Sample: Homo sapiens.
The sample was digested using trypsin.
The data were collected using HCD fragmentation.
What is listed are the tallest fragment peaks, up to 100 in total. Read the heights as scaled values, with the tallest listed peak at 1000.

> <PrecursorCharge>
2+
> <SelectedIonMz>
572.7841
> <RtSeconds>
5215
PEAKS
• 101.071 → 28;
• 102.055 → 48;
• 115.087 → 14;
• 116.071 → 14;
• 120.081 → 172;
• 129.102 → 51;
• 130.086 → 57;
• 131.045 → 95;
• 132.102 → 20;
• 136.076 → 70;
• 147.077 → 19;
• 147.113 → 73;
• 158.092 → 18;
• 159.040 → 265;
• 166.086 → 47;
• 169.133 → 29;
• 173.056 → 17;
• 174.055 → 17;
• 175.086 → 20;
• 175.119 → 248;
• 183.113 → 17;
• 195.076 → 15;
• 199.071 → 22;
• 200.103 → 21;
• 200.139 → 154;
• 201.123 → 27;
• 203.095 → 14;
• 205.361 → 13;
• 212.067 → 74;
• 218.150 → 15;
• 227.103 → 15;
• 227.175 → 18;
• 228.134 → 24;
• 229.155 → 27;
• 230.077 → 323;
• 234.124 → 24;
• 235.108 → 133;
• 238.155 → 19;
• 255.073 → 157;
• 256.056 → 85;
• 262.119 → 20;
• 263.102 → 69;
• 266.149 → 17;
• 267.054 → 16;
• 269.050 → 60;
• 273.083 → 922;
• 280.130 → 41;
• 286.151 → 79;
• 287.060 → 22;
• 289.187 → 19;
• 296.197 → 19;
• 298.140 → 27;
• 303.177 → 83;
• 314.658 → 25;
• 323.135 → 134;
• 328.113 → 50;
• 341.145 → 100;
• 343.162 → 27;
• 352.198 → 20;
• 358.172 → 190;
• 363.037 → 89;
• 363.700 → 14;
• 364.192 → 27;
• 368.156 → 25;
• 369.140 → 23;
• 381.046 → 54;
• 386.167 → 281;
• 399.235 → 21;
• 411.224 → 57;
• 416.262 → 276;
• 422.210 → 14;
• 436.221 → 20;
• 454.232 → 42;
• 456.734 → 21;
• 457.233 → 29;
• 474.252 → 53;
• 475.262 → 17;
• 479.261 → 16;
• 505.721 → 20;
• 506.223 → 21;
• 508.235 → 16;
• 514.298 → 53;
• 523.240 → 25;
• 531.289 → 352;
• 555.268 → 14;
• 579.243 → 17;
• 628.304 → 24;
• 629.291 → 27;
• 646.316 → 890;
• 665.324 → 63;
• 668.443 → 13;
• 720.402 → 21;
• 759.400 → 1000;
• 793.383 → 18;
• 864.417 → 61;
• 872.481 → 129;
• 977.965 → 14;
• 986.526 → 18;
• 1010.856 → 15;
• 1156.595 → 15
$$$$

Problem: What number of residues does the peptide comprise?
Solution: Its length is 9 residues.

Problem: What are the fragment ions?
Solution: 101.071 -> immonium Q, 131.045 -> a1, 158.092 -> y1-NH3, 159.040 -> b1, 175.119 -> y1, 200.139 -> internal NL-CO, 227.175 -> internal LL, 228.134 -> internal NL, 255.073 -> b2-H2O, 256.056 -> b2-NH3, 266.149 -> y4^2, 273.083 -> b2, 286.151 -> y2-NH3, 303.177 -> y2, 314.658 -> y5-H2O^2, 358.172 -> a3, 368.156 -> b3-H2O, 369.140 -> b3-NH3, 386.167 -> b3, 399.235 -> y3-NH3, 416.262 -> y3, 531.289 -> y4, 628.304 -> y5-H2O, 629.291 -> y5-NH3, 646.316 -> y5, 759.400 -> y6, 872.481 -> y7, 986.526 -> y8

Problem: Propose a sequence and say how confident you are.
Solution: [Carbamyl]-DNLLDDLQR (prob. 99%)

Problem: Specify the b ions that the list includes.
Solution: b1, b2 and b3.

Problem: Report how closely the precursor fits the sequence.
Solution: m/z calculated: 572.7833. Resulting error: +1.4 ppm.

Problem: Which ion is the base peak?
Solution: m/z 759.400 is assigned as y6, that is, the last 6 residues (LDDLQR), charge 1+.